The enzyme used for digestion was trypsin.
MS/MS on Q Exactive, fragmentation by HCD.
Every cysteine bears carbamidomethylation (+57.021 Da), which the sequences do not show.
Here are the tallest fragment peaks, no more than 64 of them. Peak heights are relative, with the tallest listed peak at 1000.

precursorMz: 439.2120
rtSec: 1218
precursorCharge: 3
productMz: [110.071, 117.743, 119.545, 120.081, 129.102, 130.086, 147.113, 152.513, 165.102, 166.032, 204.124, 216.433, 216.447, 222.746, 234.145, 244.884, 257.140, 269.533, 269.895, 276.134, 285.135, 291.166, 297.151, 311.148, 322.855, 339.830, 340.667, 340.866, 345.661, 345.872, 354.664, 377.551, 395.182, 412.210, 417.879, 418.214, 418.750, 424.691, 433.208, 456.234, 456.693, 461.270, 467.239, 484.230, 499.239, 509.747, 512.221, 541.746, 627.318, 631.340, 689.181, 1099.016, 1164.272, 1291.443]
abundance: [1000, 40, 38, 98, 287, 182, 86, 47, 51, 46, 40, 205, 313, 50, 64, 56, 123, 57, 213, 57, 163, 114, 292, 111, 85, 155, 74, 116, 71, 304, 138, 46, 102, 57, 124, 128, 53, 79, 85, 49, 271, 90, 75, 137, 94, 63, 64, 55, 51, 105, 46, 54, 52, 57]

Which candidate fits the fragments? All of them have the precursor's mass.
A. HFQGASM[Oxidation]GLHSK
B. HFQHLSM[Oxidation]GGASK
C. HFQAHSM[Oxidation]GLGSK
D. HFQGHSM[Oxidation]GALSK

C.

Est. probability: 99%
Interpreted peaks: Imm-H at 110.07 | Imm-F at 120.08 | y1-18 at 129.10 | y1-17 at 130.09 | y1 at 147.11 | y2 at 234.15 | a2 at 257.14 | internal-FQ at 276.13 | b2 at 285.14 | y3 at 291.17 | b5^2+ at 311.15 | b6-18^2+ at 345.66 | b6^2+ at 354.66 | b3-18 at 395.18 | parent-64^3+ at 417.88 | parent-64^3+ M+1 at 418.21 | parent-18^3+ at 433.21 | a4 at 456.23 | b8^2+ at 456.69 | y5 at 461.27 | b4 at 484.23 | b10^2+ at 541.75 | y7-64 at 631.34